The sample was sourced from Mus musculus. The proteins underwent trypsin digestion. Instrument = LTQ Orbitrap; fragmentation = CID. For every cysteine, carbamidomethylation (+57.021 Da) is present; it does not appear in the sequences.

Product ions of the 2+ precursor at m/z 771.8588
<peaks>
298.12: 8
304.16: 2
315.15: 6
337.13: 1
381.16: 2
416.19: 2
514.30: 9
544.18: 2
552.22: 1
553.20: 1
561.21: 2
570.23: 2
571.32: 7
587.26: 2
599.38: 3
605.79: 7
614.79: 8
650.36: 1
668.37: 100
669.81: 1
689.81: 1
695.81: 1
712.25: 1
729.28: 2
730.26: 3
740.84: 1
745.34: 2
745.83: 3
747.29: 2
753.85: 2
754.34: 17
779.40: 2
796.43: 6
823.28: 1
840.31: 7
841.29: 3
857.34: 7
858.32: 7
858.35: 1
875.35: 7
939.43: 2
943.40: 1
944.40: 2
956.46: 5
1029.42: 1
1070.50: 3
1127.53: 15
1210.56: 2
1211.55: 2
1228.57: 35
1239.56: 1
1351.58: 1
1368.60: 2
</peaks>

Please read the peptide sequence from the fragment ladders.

The precursor m/z of 771.8588 at charge 2+ translates to a neutral mass of 1541.703 Da.

We read the y series from the C-terminus, starting from water plus a proton (19.018):
y2 304.16: +285.14 = a mass that would fit E + R, or V + W
y4 514.30: +210.14 = a mass that would fit L/I + P
y5 571.32: +57.02 = G
y6 668.37: +97.05 = P
y7 796.43: +128.06 = Q
y8 956.46: +160.03 = C(+57.02)
y9 1070.50: +114.04 = N
y10 1127.53: +57.03 = G
y11 1228.57: +101.04 = T
What remains between the final y ion and the whole peptide (MH+)? 314.14 = a mass that would fit Q + W

b series | from N-terminus | start H+ (1.007):
b2 315.15: +314.14 = a mass that would fit Q + W
b3 416.19: +101.04 = T
b5 587.26: +171.07 = a mass that would fit G + N
b6 747.29: +160.03 = C(+57.02)
b7 875.35: +128.06 = Q
b9 1029.42: +154.07 = a mass that would fit G + P
b11 1239.56: +210.14 = a mass that would fit L/I + P
b12 1368.60: +129.04 = E
Gap from the last b ion to MH+ - H2O: 156.10 = R

Combined: <314.14>TGNCQPG<210.14>ER. These steps give only the mass of each gap.

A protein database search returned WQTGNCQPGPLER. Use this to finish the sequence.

WQ accounts for the 314.14 gap (calc. 314.138).
PL accounts for the 210.14 gap (calc. 210.137).
Peptide mass: 1541.705 Da (calculated).

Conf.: 99%
Peak labels: {"y_2 +ER": 304.16, "y_4 +PL": 514.30, "y_5 +G": 571.32, "y_6 +P": 668.37, "y_7 +Q": 796.43, "y_8 +C": 956.46, "y_9 +N": 1070.50, "y_10 +G": 1127.53, "y_11 +T": 1228.57, "y_11++": 614.79, "b_2 +WQ": 315.15, "b_3 +T": 416.19, "b_5 +GN": 587.26, "b_6 +C": 747.29, "b_7 +Q": 875.35, "b_9 +PG": 1029.42, "b_11 +PL": 1239.56, "b_12 +E": 1368.60, "y_6-H2O": 650.36, "y_7-NH3": 779.40, "y_8-NH3": 939.43, "y_11-H2O": 1210.56, "y_11-NH3": 1211.55, "y_11-H2O++": 605.79, "y_12-H2O++": 669.81, "b_2-NH3": 298.12, "b_5-NH3": 570.23, "b_6-H2O": 729.28, "b_6-NH3": 730.26, "b_7-H2O": 857.34, "b_7-NH3": 858.32, "b_12-NH3": 1351.58}